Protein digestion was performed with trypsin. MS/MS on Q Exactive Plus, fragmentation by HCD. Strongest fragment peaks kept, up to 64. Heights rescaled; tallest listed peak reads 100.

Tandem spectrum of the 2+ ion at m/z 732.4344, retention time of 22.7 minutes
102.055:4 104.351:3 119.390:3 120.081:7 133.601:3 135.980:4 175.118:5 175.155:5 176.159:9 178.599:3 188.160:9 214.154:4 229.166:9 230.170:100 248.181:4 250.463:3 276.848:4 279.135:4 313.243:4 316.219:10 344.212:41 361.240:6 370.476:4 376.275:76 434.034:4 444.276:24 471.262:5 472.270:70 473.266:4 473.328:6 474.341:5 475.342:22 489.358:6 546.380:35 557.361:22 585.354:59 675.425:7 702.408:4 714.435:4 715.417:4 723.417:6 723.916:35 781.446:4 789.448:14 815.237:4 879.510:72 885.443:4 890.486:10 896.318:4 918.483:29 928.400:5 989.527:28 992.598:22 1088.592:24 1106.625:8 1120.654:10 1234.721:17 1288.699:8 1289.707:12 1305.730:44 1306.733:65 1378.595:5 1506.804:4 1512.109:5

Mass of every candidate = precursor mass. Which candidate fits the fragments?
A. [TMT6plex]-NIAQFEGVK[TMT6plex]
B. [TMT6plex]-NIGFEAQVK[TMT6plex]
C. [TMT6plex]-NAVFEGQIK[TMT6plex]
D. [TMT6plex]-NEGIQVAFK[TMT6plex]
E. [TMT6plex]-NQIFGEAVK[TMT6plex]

Candidate E, [TMT6plex]-NQIFGEAVK[TMT6plex]. Looking at matched b and y ions, we get 6 for A, 6 for B, 5 for C, 4 for D and 14 for E.

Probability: 0.99
Explained peaks: y1 +K[TMT6plex] = 376.275, y2 +V = 475.342, y3 +A = 546.380, y4 +E = 675.425, y6 +FG = 879.510, y7 +I = 992.598, y8 +Q = 1120.654, b1 +[TMT6plex]-N = 344.212, b2 +Q = 472.270, b3 +I = 585.354, b5 +FG = 789.448, b6 +E = 918.483, b7 +A = 989.527, b8 +V = 1088.592, y5-H2O = 714.435, y5-NH3 = 715.417, a1 = 316.219, a2 = 444.276, a3 = 557.361, a6 = 890.486, prec-NH3++ = 723.916, E immonium = 102.055, F immonium = 120.081, intact tag = 230.170